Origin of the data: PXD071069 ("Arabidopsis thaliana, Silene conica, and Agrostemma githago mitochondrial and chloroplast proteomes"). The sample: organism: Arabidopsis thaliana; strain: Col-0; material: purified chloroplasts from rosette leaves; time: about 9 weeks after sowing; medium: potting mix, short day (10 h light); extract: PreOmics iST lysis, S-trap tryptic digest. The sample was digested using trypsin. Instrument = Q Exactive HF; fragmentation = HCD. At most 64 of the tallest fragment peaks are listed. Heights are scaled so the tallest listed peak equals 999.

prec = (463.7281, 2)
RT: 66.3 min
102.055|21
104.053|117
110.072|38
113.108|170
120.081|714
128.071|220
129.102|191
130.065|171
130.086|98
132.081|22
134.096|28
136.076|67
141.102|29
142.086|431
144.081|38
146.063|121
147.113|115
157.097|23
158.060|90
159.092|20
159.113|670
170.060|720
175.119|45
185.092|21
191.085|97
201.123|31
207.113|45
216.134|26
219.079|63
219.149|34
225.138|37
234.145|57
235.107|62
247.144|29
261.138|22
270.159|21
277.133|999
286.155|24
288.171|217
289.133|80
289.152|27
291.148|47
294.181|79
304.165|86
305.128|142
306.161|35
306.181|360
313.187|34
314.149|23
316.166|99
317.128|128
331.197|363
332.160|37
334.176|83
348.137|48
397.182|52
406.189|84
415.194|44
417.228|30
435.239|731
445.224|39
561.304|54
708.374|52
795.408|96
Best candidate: MSFVMPSK (99%)
Modified residues: none; Error: +1.6 ppm; Matched intensity: 26%; Bonds covered: 6 of 7; Residues the ladder does not order: V4-M5
Matched peaks:
| m/z | ion |
|---|---|
| 104.053 | immonium M |
| 120.081 | immonium F |
| 129.102 | y1-H2O |
| 130.086 | y1-NH3 |
| 147.113 | y1 |
| 191.085 | a2 |
| 216.134 | y2-H2O |
| 219.079 | b2 |
| 234.145 | y2 |
| 313.187 | y3-H2O |
| 316.166 | internal SFV-H2O |
| 331.197 | y3 |
| 334.176 | internal SFV |
| 348.137 | b3-H2O |
| 561.304 | y5 |
| 708.374 | y6 |
| 795.408 | y7 |